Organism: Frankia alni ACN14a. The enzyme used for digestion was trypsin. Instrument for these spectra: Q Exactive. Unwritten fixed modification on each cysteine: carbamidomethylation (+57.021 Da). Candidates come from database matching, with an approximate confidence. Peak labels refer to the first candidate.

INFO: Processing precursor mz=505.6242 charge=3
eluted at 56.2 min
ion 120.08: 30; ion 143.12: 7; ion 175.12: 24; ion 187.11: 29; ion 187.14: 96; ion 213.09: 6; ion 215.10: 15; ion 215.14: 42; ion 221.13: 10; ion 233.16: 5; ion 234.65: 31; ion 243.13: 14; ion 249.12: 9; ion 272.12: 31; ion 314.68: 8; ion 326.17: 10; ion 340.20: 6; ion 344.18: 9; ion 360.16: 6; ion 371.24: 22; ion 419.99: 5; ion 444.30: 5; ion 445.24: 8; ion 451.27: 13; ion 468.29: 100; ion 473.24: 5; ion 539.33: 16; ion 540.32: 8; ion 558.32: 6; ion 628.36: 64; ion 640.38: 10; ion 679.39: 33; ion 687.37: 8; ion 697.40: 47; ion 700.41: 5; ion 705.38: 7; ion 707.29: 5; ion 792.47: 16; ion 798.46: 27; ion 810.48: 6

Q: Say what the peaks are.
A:
175.12 y1 +R
371.24 y3 +PV
468.29 y4 +P
234.65 y4^2
539.33 y5 +A
640.38 y6 +T
697.40 y7 +G
810.48 y8 +I
215.14 b2 +TL
705.38 b6
451.27 y4-NH3
679.39 y7-H2O
340.20 y7-H2O^2
792.47 y8-H2O
687.37 b6-H2O
187.14 a2
221.13 internal TF-CO
243.13 internal LE
249.12 internal TF
326.17 internal LET-H2O
344.18 internal LET
120.08 Imm-F

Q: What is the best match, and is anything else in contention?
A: TLLETFIGTAPPVR
Probability: 0.98

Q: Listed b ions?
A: b2 and b6.

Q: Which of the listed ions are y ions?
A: y1, y3, y4, y5, y6, y7 and y8.

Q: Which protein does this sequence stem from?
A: Cyclopropane-fatty-acyl-phospholipid synthase (cfa, Q0RHH6), residues 34 to 47.

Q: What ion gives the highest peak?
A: The ion y4 gives the peak at m/z 468.29; it corresponds to the last 4 residues (PPVR), charge 1+.